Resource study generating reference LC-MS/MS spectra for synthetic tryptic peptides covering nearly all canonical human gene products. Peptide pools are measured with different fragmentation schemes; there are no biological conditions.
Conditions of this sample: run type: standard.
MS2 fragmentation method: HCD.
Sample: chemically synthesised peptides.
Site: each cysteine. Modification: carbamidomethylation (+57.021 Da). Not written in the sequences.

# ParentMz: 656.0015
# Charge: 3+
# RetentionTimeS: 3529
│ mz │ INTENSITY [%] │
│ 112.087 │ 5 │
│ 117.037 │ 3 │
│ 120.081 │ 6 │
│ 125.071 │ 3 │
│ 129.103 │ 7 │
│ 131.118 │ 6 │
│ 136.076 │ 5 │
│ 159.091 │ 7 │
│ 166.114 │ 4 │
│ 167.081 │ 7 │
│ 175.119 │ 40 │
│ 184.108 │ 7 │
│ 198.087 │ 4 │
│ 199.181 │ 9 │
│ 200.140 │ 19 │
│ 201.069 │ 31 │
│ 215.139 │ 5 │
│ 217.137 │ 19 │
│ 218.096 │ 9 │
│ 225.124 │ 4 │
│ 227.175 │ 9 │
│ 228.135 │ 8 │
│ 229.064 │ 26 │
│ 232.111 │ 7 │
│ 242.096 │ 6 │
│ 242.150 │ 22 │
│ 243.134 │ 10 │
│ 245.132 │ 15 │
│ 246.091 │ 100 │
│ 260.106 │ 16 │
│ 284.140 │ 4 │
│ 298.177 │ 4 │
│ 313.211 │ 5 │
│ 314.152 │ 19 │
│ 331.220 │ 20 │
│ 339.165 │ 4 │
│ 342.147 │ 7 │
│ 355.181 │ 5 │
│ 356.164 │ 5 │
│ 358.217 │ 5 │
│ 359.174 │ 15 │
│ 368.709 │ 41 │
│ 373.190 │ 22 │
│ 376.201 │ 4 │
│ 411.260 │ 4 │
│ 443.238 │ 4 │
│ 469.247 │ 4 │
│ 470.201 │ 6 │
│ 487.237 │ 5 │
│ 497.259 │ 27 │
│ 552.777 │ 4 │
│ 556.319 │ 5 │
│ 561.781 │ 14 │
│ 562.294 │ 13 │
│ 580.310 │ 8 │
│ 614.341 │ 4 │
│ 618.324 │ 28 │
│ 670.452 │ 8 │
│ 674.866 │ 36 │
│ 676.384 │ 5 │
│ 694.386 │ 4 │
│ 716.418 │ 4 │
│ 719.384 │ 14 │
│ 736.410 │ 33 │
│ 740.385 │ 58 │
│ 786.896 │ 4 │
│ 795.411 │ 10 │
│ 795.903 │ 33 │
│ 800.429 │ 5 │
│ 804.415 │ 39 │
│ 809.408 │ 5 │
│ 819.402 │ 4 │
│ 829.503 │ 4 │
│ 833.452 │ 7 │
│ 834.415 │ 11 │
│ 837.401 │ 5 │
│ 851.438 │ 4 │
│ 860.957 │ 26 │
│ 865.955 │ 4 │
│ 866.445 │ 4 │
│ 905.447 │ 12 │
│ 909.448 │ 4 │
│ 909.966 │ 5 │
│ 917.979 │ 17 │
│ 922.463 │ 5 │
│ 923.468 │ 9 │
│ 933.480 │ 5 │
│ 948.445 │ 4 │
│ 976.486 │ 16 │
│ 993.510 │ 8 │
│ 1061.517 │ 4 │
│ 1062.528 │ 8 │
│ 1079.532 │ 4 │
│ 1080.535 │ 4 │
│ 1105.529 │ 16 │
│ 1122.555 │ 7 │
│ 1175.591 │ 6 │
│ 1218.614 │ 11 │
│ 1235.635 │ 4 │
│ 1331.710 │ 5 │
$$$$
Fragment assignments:
* 175.119 = y1 +R
* 331.220 = y2 +R
* 166.114 = y2++
* 736.410 = y5 +YLE
* 368.709 = y5++
* 851.438 = y6 +D
* 993.510 = y8 +AA
* 497.259 = y8++
* 1122.555 = y9 +E
* 561.781 = y9++
* 1235.635 = y10 +L
* 618.324 = y10++
* 674.866 = y11++ +L
* 740.385 = y12++ +M
* 804.415 = y13++ +Q
* 860.957 = y14++ +I
* 917.979 = y15++ +N
* 246.091 = b2 +MN
* 359.174 = b3 +I
* 487.237 = b4 +Q
* 313.211 = y2-H2O
* 443.238 = y3-NH3
* 556.319 = y4-NH3
* 719.384 = y5-NH3
* 834.415 = y6-NH3
* 905.447 = y7-NH3
* 976.486 = y8-NH3
* 1105.529 = y9-NH3
* 552.777 = y9-H2O++
* 1218.614 = y10-NH3
* 795.411 = y13-H2O++
* 795.903 = y13-NH3++
* 229.064 = b2-NH3
* 342.147 = b3-NH3
* 218.096 = a2
* 199.181 = LL-CO internal
* 200.140 = NI-CO internal
* 215.139 = LE-CO internal
* 217.137 = ML-CO internal
* 225.124 = LE-H2O internal
* 227.175 = LL internal
* 228.135 = NI internal
* 232.111 = QM-CO internal
* 242.150 = IQ internal
* 243.134 = LE internal
* 245.132 = ML internal
* 260.106 = QM internal
* 358.217 = MLL internal
* 373.190 = IQM internal
* 112.087 = imm R-NH3
* 136.076 = imm Y
Assignment: MNIQMLLEAADYLERR
Confidence: 99%
Lower-ranked matches: nothing close
Modifications: none
Elemental formula: C84H140N24O26S2
Calculated mass: 1964.9812 Da
Precursor mass error: +0.7 ppm
Share of listed intensity explained: 75%
Measured neutral mass: 1964.983 Da
Order taken from the database: Y12-E14